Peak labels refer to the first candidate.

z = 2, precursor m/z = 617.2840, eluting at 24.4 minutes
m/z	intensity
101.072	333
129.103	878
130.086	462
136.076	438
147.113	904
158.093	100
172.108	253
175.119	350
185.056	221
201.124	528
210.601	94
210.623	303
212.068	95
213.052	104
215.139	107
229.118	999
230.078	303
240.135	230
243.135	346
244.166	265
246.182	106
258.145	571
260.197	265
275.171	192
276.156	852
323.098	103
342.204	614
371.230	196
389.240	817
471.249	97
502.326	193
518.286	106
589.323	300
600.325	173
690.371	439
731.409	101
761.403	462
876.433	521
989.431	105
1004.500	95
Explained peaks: y1 147.113; y2 260.197; y3 389.240; y4 518.286; y5 589.323; y6 690.371; y7 761.403; y8 876.433; y9 1004.500; b2 230.078; y1-H2O 129.103; y1-NH3 130.086; y3-H2O 371.230; b2-H2O 212.068; b2-NH3 213.052; imm(Q) 101.072
Rank 1: DNQDATAEELK, very strong, 99%
Mods: none | Formula: C49H80N14O23 | Precursor mass error: +1.1 ppm | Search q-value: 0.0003 | Protein: Chaperone protein DnaK (dnaK, Q182E8) | Neutral mass: 1232.553 Da

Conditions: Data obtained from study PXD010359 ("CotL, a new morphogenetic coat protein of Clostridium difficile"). The material is from Clostridioides difficile 630. Sample details: strain: 630; material: spores; extract: total spore proteins, urea 8 M. The peptides result from digestion with trypsin. Precursors were fragmented using HCD; instrument: Q Exactive HF.